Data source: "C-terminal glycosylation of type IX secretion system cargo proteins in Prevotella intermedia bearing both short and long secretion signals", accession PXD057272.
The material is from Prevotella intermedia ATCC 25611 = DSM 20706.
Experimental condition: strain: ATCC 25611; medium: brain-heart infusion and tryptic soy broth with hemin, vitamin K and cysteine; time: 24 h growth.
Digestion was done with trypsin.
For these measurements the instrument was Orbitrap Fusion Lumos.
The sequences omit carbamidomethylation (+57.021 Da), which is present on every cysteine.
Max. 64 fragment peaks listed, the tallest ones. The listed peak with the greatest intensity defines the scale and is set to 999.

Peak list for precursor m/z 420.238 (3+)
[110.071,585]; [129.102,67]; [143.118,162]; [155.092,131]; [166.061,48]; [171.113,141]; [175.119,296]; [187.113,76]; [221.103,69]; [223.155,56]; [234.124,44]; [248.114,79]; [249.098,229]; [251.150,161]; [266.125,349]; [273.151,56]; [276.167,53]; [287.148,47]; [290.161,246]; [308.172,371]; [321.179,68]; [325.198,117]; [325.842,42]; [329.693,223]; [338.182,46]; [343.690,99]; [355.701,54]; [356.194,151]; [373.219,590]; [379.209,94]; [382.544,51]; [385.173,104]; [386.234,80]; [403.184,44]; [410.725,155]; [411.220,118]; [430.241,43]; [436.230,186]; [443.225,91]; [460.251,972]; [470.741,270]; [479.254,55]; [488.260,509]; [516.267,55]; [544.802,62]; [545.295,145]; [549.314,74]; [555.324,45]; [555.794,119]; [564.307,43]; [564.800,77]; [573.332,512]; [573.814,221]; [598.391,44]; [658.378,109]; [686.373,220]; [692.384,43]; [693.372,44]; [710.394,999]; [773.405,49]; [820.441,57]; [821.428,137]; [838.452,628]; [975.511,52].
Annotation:
- 110.07: H immonium
- 143.12: a2+
- 171.11: b2+
- 175.12: y1+
- 187.11: y3++
- 223.16: int LH-CO
- 251.15: int LH
- 266.13: int HQ
- 276.17: y2+
- 308.17: int GLH
- 325.84: y8+++
- 338.18: int HLS
- 343.69: b6++
- 355.70: y6++
- 356.19: y3-NH3+
- 373.22: y3+
- 379.21: int LHQ
- 382.54: y10+++
- 403.18: int HQH
- 410.73: y7-H2O++
- 411.22: y7-NH3++
- 436.23: int GLHQ
- 443.23: y4-NH3+
- 460.25: y4+
- 479.25: y8-H2O++
- 488.26: y8++
- 516.27: int LHQH
- 544.80: y9++
- 549.31: b5+
- 555.32: y5-H2O+
- 564.31: y10-H2O++
- 564.80: y10-NH3++
- 573.33: y5+
- 658.38: a6+
- 686.37: b6+
- 692.38: y6-H2O+
- 693.37: y6-NH3+
- 710.39: y6+
- 820.44: y7-H2O+
- 821.43: y7-NH3+
- 838.45: y7+
- 975.51: y8+
Ranked matches:
- IGLHQHLSPTR - 99%
Modified residues: none
Chemical formula: C55H91N19O15
Calculated mass: 1257.6942 Da
Intensity explained: 78%
Bond coverage: 10 of 10
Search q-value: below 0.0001
Residues whose order the peaks leave open: none